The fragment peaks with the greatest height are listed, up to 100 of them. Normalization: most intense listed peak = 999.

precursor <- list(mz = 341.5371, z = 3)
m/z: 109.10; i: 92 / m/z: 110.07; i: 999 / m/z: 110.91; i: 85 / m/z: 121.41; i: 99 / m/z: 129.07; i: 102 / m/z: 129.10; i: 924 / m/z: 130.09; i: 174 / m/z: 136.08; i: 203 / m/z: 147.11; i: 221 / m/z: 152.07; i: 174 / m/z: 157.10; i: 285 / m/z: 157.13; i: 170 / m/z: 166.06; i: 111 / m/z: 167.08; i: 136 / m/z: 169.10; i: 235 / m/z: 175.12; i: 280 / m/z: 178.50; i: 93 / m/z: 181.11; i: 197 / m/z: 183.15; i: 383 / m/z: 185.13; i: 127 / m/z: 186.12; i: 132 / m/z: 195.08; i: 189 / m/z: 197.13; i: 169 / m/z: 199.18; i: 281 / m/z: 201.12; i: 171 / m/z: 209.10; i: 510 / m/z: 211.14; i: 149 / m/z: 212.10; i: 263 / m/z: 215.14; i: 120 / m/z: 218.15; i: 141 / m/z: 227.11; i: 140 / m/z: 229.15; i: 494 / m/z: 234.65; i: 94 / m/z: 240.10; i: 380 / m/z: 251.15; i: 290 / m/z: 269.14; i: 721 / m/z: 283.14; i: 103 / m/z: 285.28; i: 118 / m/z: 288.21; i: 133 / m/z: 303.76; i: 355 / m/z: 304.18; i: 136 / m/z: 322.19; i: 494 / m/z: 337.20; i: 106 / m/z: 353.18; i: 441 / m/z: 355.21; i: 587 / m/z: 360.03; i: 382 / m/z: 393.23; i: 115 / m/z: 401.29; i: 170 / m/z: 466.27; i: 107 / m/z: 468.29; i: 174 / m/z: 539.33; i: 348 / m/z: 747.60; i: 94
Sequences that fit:
1. QELIALHAK - 99%
Modified residues: none
Formula: C46H79N13O13
Calculated monoisotopic mass: 1021.5920 Da
Error: -2.5 ppm
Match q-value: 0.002
Source protein: Large ribosomal subunit protein eL19 (RpL19, P36241)
Organism: Drosophila melanogaster
Measured neutral mass: 1021.589 Da
Order not shown by the fragments: Q1-I4
Fragment annotation:
mz,ion
147.11,y1
218.15,y2
355.21,y3
468.29,y4
234.65,y4^2+
539.33,y5
129.10,y1-H2O
130.09,y1-NH3
201.12,y2-NH3
240.10,b2-H2O
353.18,b3-H2O
466.27,b4-H2O
322.19,internal ALH
110.07,H immonium

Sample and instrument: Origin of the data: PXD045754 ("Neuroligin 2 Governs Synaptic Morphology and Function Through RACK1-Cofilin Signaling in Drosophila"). The sample was prepared from Drosophila melanogaster. Sample conditions: extract: affinity pull-down. Proteolysis: trypsin. Spectra were acquired by HCD fragmentation; the instrument was Q Exactive.